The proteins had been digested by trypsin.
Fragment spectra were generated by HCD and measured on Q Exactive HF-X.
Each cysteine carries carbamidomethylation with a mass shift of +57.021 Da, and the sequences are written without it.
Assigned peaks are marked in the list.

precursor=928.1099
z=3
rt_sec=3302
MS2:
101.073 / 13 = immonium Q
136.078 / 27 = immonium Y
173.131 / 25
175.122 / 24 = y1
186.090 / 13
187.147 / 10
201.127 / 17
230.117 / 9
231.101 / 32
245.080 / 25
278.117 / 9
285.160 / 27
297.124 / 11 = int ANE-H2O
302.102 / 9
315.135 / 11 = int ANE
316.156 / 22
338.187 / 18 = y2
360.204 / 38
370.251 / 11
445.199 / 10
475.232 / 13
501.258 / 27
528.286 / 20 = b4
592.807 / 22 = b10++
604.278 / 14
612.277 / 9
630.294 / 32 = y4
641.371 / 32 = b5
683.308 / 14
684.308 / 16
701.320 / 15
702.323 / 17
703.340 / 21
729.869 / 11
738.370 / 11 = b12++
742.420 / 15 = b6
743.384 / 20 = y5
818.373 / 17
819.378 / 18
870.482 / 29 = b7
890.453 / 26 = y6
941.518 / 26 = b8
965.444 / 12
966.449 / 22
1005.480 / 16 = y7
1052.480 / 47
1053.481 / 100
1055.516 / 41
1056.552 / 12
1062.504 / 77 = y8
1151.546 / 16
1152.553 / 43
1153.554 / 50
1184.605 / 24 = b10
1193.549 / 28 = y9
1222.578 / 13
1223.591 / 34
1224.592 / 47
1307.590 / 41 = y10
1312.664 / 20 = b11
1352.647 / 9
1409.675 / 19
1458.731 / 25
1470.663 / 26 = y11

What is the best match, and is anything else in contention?
LREEITQANEQYNMGDFLEYYR
Chance of being right: 0.99

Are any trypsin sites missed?
Yes, 1: after R2.